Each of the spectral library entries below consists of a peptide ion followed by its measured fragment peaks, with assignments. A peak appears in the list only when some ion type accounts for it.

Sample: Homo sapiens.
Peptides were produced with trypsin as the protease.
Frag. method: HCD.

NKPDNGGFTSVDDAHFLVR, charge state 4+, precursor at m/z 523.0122
110.072 | 21 = immonium H
120.082 | 100 = immonium F
158.093 | 4 = y1-NH3
159.113 | 27 = internal-SV-CO
161.093 | 10 = internal-TS-CO
169.098 | 3 = internal-SV-H2O
171.077 | 8 = internal-TS-H2O
175.120 | 28 = y1
185.093 | 3 = internal-PD-CO
187.109 | 9 = internal-SV
189.088 | 10 = internal-TS
213.088 | 10 = internal-PD
221.129 | 5 = internal-FT-CO
226.120 | 15 = b2-NH3
226.155 | 5 = internal-KP
231.115 | 3 = internal-FT-H2O
243.147 | 5 = b2
249.124 | 3 = internal-FT
274.188 | 8 = y2
285.136 | 4 = b5^2+
313.650 | 4 = b6^2+
323.172 | 4 = b3-NH3
327.131 | 6 = internal-PDN
336.204 | 15 = y5^2+
371.723 | 11 = y6^2+
384.150 | 3 = internal-PDNG
387.273 | 15 = y3
429.239 | 9 = y7^2+
435.225 | 6 = internal-FTSV
441.172 | 4 = internal-PDNGG
486.751 | 18 = y8^2+
534.342 | 28 = y4
536.283 | 18 = y9^2+
551.261 | 3 = b5-H2O
570.798 | 3 = y10-H2O^2+
579.801 | 18 = y10^2+
621.317 | 3 = y11-H2O^2+
630.330 | 16 = y11^2+
666.288 | 7 = b7-NH3
671.403 | 15 = y5
683.311 | 12 = b7
742.439 | 13 = y6
830.383 | 3 = b8
857.467 | 9 = y7
972.494 | 19 = y8
1071.567 | 4 = y9
Certainty: confident